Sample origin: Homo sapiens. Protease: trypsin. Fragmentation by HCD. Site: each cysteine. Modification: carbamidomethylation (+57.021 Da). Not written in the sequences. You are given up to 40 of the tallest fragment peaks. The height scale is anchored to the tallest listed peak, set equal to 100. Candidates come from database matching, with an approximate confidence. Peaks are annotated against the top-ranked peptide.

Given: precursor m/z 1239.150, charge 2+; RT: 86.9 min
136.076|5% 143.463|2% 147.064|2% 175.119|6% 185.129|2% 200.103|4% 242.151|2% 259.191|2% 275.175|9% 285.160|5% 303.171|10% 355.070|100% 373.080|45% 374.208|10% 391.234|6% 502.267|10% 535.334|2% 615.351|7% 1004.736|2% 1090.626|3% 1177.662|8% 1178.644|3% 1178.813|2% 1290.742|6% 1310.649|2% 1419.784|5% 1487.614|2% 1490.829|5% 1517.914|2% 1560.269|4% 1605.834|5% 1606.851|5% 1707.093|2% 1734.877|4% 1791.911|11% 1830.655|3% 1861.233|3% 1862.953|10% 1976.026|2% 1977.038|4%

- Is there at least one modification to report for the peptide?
  Yes. Modification entry: acetylation on the N-terminus.

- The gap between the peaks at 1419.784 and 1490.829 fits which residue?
  The gap comes to 71.045. The residue that fits is alanine (A), residue mass 71.037.

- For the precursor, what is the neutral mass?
  Taking the proton mass 1.00728 off the m/z and then multiplying by 2 gives 2476.285 Da.

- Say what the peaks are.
  y1 +R 175.119 | y9 1090.626 | y10 +S 1177.662 | y11 +I 1290.742 | y12 +E 1419.784 | y13 +A 1490.829 | y15 +ED 1734.877 | y16 +G 1791.911 | y17 +A 1862.953 | y18 +L 1976.026 | b2 +(+42.01)-LF 303.171 | b3 +A 374.208 | b4 +Q 502.267 | b5 +L 615.351 | b2-H2O 285.160 | a2 275.175 | internal LAG 242.151 | y18 isotope 1977.038

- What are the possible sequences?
  (+42.01)-LFAQLAGEDAEISAFELQTILR
Match probability: 99%

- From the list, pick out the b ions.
  b2, b3, b4 and b5.

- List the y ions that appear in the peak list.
  y1, y9, y10, y11, y12, y13, y15, y16, y17 and y18.

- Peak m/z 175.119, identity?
  The identity of the m/z 175.119 peak is y1: the last residue (R), charge 1+.